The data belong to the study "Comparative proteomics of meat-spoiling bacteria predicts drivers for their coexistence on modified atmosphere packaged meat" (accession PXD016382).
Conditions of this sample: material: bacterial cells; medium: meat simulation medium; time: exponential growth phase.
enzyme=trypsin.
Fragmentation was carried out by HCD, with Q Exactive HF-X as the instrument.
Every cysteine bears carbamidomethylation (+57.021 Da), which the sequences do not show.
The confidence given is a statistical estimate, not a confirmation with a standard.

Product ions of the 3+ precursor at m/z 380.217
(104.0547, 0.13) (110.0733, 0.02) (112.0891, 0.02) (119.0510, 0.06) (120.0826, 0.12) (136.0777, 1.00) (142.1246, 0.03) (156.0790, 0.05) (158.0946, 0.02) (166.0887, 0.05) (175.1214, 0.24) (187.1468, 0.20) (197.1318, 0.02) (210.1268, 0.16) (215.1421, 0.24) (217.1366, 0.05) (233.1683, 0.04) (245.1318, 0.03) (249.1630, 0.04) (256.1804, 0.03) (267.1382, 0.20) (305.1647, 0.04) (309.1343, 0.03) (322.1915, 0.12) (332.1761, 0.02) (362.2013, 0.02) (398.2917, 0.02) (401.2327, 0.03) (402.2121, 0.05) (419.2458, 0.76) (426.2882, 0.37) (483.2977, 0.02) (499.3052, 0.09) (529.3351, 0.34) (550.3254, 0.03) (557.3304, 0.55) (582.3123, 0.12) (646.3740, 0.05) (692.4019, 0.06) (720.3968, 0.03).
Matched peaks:
M immonium 104.0547
R-NH3 immonium 112.0891
F immonium 120.0826
Y immonium 136.0777
y1-NH3 158.0946
y1 175.1214
y3 2+ 210.1268
internal-PF-CO 217.1366
internal-PF 245.1318
b2 256.1804
y2-NH3 305.1647
y2 322.1915
a4 398.2917
y3-H2O 401.2327
y3 419.2458
b4 426.2882
a5 529.3351
b5 557.3304
y4 582.3123
a6 692.4019
b6 720.3968
Match: RVLGMYPFR
ID confidence: 0.99
Mods: none
Formula: C53H83N15O11S
Protein's organism: Brochothrix thermosphacta